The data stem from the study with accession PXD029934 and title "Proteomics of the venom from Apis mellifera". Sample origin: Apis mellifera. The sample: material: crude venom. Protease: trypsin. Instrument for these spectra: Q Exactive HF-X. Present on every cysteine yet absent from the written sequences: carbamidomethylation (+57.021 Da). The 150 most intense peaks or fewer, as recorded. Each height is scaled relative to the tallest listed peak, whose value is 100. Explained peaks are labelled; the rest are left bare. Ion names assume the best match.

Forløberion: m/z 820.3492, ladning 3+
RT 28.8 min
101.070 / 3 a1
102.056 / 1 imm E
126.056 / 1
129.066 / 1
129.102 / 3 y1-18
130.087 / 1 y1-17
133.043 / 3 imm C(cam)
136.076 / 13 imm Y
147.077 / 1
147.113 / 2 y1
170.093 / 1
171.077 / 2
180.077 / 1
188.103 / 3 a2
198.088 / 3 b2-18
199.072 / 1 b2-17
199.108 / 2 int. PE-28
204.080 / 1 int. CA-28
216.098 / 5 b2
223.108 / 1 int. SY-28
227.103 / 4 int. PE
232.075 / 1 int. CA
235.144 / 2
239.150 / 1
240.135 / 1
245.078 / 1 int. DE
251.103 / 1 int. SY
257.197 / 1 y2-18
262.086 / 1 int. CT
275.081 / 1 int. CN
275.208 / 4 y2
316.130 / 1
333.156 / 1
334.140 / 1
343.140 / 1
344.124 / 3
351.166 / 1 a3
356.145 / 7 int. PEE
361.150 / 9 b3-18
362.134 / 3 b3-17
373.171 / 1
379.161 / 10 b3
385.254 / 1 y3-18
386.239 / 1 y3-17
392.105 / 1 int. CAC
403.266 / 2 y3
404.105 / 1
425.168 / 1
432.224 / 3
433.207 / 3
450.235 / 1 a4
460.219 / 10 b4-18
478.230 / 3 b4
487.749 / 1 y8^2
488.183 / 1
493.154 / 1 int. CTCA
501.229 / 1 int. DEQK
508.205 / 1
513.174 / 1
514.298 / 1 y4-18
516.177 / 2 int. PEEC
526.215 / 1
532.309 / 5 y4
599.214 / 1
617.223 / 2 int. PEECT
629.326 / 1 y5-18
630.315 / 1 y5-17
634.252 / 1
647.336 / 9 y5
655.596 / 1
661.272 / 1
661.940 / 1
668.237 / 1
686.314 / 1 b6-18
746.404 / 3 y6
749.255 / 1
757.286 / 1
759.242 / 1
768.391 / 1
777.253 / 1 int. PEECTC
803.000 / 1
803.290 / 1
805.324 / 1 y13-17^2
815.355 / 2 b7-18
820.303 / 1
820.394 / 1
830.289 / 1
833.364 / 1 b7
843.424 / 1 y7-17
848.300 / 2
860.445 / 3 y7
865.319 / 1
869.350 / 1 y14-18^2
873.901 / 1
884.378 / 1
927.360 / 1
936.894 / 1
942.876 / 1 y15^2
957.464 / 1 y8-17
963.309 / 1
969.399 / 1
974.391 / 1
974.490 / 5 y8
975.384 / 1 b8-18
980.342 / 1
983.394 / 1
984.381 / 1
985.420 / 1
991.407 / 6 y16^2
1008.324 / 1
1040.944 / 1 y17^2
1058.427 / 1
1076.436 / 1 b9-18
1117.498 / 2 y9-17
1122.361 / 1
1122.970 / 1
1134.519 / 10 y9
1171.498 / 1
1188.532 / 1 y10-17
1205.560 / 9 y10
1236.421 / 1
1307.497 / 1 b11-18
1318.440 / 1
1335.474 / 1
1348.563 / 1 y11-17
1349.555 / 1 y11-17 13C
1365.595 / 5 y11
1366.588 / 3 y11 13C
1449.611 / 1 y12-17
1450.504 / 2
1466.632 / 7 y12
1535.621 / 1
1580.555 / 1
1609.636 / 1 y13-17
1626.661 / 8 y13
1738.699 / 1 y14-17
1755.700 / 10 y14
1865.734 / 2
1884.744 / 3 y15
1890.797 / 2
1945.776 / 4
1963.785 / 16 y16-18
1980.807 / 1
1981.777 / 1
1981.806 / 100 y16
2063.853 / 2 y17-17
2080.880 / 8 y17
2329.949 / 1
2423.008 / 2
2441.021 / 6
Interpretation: QSYVPEECTCACNNVDEQKK (0.99)
Chemical formula: C98H155N29O39S3; Calculated mass: 2458.0199 Da; Precursor error: +2.4 ppm; Explained intensity: 82%; Bond coverage: 18 of 19; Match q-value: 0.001; From protein: Uncharacterized protein LOC408666 (408666, A0A7M7M3X6); Species: Apis mellifera; Precursor neutral mass: 2458.026 Da; Residues whose order the peaks leave open: Q1-S2